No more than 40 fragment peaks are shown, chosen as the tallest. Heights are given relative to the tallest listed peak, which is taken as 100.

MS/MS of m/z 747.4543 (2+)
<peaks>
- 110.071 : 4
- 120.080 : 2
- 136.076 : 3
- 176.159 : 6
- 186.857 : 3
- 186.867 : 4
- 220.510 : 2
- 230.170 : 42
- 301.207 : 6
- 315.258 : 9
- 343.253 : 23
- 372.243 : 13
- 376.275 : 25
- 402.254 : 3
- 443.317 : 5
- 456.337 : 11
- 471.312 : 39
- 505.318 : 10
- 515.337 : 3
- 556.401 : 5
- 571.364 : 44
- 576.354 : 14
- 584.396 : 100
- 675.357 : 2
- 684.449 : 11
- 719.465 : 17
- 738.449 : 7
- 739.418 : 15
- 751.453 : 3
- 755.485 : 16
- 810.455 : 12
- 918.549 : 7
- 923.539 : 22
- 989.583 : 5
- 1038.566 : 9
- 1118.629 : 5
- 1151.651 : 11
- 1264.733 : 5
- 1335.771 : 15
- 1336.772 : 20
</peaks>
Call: [TMT6plex]-LLDLAYAEK[TMT6plex]
Probability: 99%
Chemical formula: C64[13C]8H118N12[15N]2O19
Monoisotopic mass: 1492.8907 Da
Error: +2.3 ppm
Intensity explained: 54%
Bond coverage: 8 of 8
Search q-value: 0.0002
Residues whose order the peaks leave open: none
Ions assigned:
m/z 136.076: imm Y
m/z 230.170: tag ion
m/z 315.258: a1
m/z 343.253: b1
m/z 376.275: y1
m/z 456.337: b2
m/z 505.318: y2
m/z 571.364: b3
m/z 576.354: y3
m/z 684.449: b4
m/z 738.449: precursor-18^2+
m/z 739.418: y4
m/z 755.485: b5
m/z 810.455: y5
m/z 918.549: b6
m/z 923.539: y6
m/z 989.583: b7
m/z 1038.566: y7
m/z 1118.629: b8
m/z 1151.651: y8

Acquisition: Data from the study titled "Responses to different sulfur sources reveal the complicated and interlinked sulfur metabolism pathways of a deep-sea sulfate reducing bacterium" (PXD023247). The sample analysed here came from Oceanidesulfovibrio marinus. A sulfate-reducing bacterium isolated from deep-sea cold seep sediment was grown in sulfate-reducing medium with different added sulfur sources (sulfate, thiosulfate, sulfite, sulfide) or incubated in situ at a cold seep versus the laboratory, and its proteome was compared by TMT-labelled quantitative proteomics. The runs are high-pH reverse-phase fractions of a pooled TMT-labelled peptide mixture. Experimental condition: run type: fraction series; strain: CS1; material: cells. Digest: trypsin. Setup: Q Exactive Plus, HCD.